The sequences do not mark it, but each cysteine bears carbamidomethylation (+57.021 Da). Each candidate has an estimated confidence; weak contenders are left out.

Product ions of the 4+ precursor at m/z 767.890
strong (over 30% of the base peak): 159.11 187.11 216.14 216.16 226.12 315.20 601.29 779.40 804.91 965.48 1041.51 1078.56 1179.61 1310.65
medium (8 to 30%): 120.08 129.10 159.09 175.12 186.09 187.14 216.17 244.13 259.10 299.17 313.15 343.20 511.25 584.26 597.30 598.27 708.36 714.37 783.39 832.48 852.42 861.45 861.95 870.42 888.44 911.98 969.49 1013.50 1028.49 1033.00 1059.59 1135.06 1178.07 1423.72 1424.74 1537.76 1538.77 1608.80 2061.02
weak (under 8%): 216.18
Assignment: VSGVSGNLSSVGSDTLANLMTLWAEEFKR
Estimated probability: 99%
PTMs: none; Intensity explained: 78%; Cleavages seen: 20 of 28; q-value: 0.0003
Assigned peaks: [(175.12, "y_1+"), (708.36, "y_5+"), (779.40, "y_6+"), (965.48, "y_7+"), (1078.56, "y_8+"), (1179.61, "y_9+"), (1310.65, "y_10+"), (1423.72, "y_11+"), (1537.76, "y_12+"), (1608.80, "y_13+"), (804.91, "y_13++"), (861.45, "y_14++"), (911.98, "y_15++"), (969.49, "y_16++"), (1041.51, "y_18++"), (1178.07, "y_21++"), (187.11, "b_2+"), (244.13, "b_3+"), (343.20, "b_4+"), (601.29, "b_7+"), (714.37, "b_8+"), (888.44, "b_10+"), (1033.00, "y_18-NH3++"), (226.12, "b_3-H2O+"), (584.26, "b_7-NH3+"), (783.39, "b_9-H2O+"), (870.42, "b_10-H2O+"), (159.11, "a_2+"), (315.20, "a_4+"), (186.09, "internal AN"), (259.10, "internal SGN"), (299.17, "internal LAN"), (120.08, "Imm-F"), (159.09, "Imm-W"), (861.95, "y_14++ 13C")]

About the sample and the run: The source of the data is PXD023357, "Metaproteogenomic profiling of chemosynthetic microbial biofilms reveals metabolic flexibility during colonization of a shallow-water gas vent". Recorded for this sample: organism: microbial mat metagenome (Epsilon- and Gammaproteobacteria); material: filamentous microbial biofilm; setting: shallow-water marine gas vent, about 3 m depth; extract: total protein, Laemmli buffer and urea, in-gel trypsin digest; method: label-free nanoLC-MS/MS, C18, Q Exactive HF, data-dependent acquisition. Enzyme: trypsin.